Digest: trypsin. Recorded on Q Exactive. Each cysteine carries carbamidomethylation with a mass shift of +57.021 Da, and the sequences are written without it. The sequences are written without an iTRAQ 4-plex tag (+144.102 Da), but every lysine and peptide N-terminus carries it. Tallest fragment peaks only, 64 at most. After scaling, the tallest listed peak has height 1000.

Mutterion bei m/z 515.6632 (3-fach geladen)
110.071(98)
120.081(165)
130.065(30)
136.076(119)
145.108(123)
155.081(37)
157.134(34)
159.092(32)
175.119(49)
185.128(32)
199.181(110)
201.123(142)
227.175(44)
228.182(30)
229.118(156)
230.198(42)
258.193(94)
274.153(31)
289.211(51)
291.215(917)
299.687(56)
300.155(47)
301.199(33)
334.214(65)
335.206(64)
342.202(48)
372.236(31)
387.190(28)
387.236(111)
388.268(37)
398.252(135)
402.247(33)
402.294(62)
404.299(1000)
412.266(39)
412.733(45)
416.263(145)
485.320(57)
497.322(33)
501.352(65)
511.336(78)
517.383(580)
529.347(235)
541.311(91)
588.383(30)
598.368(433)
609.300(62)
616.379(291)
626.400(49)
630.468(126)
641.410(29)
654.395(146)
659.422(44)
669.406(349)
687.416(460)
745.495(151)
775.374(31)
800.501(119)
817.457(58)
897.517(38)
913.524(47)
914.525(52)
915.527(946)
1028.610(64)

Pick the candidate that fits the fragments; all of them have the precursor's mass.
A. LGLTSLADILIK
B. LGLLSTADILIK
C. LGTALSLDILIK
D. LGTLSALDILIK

Option: D; peptide: LGTLSALDILIK.

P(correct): 0.90
Marked peaks: 291.215 (y1); 404.299 (y2); 517.383 (y3); 630.468 (y4); 745.495 (y5); 258.193 (b1); 416.263 (b3); 529.347 (b4); 616.379 (b5); 687.416 (b6); 800.501 (b7); 915.527 (b8); 1028.610 (b9); 398.252 (b3-H2O); 511.336 (b4-H2O); 598.368 (b5-H2O); 669.406 (b6-H2O); 897.517 (b8-H2O); 230.198 (a1); 388.268 (a3); 501.352 (a4); 588.383 (a5); 659.422 (a6); 157.134 (internal AL-CO); 185.128 (internal AL); 199.181 (internal IL-CO); 201.123 (internal LS); 227.175 (internal IL); 229.118 (internal LD); 300.155 (internal ALD); 342.202 (internal LDI); 387.190 (internal SALD); 145.108 (cleaved tag)